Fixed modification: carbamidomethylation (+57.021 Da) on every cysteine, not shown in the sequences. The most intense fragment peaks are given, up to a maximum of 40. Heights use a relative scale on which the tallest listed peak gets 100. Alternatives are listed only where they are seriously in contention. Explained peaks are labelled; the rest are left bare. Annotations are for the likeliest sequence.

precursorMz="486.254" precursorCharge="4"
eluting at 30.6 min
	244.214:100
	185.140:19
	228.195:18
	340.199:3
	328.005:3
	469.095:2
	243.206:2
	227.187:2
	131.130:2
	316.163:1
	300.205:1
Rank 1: LWNTKHHPEDVEPALR - tentative
Precursor neutral mass: 1940.987 Da

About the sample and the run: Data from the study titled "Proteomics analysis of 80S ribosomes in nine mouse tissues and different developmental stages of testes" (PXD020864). The sample was prepared from Mus musculus. The study profiles the protein composition of 80S monosomes purified from nine adult mouse tissues to look for tissue-specific ribosome heterogeneity. It also profiles testes at 1, 2, 3 and 4 weeks after birth to follow ribosome composition during testis development. Recorded for this sample: material: kidney; time: adult; extract: 80S ribosome (monosome) proteins. Proteins were proteolysed with trypsin. Setup: Orbitrap Fusion Lumos, HCD.